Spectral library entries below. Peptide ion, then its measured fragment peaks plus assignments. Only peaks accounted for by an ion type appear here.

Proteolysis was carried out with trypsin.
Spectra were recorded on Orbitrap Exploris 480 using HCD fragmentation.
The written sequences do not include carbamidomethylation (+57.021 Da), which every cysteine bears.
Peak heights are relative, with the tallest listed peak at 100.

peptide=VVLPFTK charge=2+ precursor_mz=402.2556
120.080	22	immonium F
129.101	12	y1-H2O+
130.085	10	y1-NH3+
147.113	20	y1+
171.148	100	a2+
199.143	44	b2+
217.134	8	int. PF-CO
245.125	11	int. PF
248.159	24	y2+
346.172	10	int. PFT
395.227	16	y3+
492.279	72	y4+
587.351	19	y5-H2O+
605.364	56	y5+
704.437	13	y6+
Probability correct: 0.99

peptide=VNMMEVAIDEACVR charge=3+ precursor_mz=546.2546
157.132	12	int. AI-CO
175.118	23	y1+
185.126	8	int. AI
197.089	6	b2-NH3+
201.122	9	int. EV-CO
214.117	16	b2+
217.079	7	int. DE-CO
229.115	10	int. EV
245.076	7	int. DE
274.184	6	y2+
345.161	6	b3+
377.129	7	int. NMM
434.215	18	y3+
505.252	33	y4+
605.239	15	b5+
634.288	28	y5+
704.302	10	b6+
749.318	100	y6+
862.400	20	y7+
933.439	15	y8+
Probability correct: 0.99

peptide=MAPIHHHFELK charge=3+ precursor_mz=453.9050
120.080	42	immonium F
129.101	67	y1-H2O+
130.085	26	y1-NH3+
147.111	47	y1+
169.097	8	int. AP
175.088	100	a2+
183.148	33	int. PI-CO
203.083	26	b2+
211.142	12	int. PI
251.147	12	int. IH
260.194	38	y2+
275.124	14	int. HH
337.188	8	y5++
348.199	10	int. PIH
371.226	8	y3-H2O+
386.540	30	y9+++
405.713	11	y6++
474.243	59	y7++
530.787	12	y8++
536.299	17	y4+
579.311	58	y9++
614.832	26	y10++
622.313	9	int. PIHHH
673.362	27	y5+
810.418	27	y6+
947.484	17	y7+
Probability correct: 0.99

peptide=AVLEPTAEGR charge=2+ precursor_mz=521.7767
143.117	36	a2+
158.091	5	y1-NH3+
171.112	44	b2+
175.118	27	y1+
232.139	7	y2+
284.196	18	b3+
315.662	37	y6++
432.218	6	y4+
512.767	7	p-H2O++
630.316	100	y6+
741.348	5	y7-H2O+
759.360	22	y7+
872.440	31	y8+
Probability correct: 0.90

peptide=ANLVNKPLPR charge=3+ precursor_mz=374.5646
158.092	10	a2+
169.059	20	b2-NH3+
175.118	30	y1+
186.086	33	b2+
241.657	8	y4++
255.145	9	y2-NH3+
272.170	24	y2+
305.704	8	y5++
354.213	7	y6-NH3++
362.726	12	y6++
412.261	14	y7++
468.801	13	y8++
482.305	100	y4+
517.307	12	y9-NH3++
610.398	11	y5+
707.412	7	y6-NH3+
724.440	32	y6+
Probability correct: 0.99

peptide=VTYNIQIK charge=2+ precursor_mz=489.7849
129.101	15	y1-H2O+
130.085	12	y1-NH3+
136.074	53	immonium Y
147.111	19	y1+
173.127	74	a2+
183.111	5	b2-H2O+
200.138	5	int. NI-CO
201.121	41	b2+
228.132	4	int. NI
237.121	21	int. TY-CO
242.148	9	int. IQ
260.194	13	y2+
265.115	4	int. TY
278.111	22	int. YN
346.173	6	b3-H2O+
356.190	9	int. NIQ
370.241	11	y3-H2O+
371.228	11	y3-NH3+
379.159	7	int. TYN
388.254	17	y3+
391.192	13	int. YNI
440.250	4	y7++
492.242	6	int. TYNI
501.335	21	y4+
519.250	14	int. YNIQ
598.346	7	y5-NH3+
615.380	42	y5+
778.438	100	y6+
861.475	4	y7-H2O+
879.484	65	y7+
Probability correct: 0.99